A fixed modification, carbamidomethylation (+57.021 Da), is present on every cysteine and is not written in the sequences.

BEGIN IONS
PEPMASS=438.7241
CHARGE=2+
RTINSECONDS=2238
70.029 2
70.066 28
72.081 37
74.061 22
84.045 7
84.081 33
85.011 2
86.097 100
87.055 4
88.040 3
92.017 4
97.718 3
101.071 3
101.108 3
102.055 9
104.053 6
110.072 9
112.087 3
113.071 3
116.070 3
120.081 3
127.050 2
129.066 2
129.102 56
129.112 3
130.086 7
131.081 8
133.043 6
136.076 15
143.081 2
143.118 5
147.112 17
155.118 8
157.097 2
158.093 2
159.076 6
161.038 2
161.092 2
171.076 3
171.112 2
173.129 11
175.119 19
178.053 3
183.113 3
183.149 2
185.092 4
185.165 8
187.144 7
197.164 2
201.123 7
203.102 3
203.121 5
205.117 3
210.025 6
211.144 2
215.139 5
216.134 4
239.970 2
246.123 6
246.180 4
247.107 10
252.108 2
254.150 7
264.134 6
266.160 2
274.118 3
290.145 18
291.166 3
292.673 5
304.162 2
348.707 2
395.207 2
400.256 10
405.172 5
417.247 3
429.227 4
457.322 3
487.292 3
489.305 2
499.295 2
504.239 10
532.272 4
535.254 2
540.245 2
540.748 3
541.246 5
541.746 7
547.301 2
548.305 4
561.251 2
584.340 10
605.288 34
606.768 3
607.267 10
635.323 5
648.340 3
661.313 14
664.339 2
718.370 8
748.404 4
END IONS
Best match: ASITVDDR, 99%
Modified residues: none
Monoisotopic mass: 875.4349 Da
Mass error: -1.4 ppm
Bonds covered: 6 of 7
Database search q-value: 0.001
Measured neutral mass: 875.434 Da
Order taken from the database: A1-S2
Fragment ions:
* 72.081 = V immonium
* 74.061 = T immonium
* 86.097 = L/I immonium
* 88.040 = D immonium
* 112.087 = R-NH3 immonium
* 129.112 = R immonium
* 131.081 = a2
* 158.093 = y1-NH3
* 159.076 = b2
* 175.119 = y1
* 254.150 = b3-H2O
* 290.145 = y2
* 405.172 = y3
* 504.239 = y4
* 605.288 = y5
* 718.370 = y6

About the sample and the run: Sample origin: Drosophila melanogaster. Experimental condition: material: whole adult flies; extract: anti-GFP immunoprecipitate. Digestion enzyme: trypsin. Analysis was carried out on Q Exactive.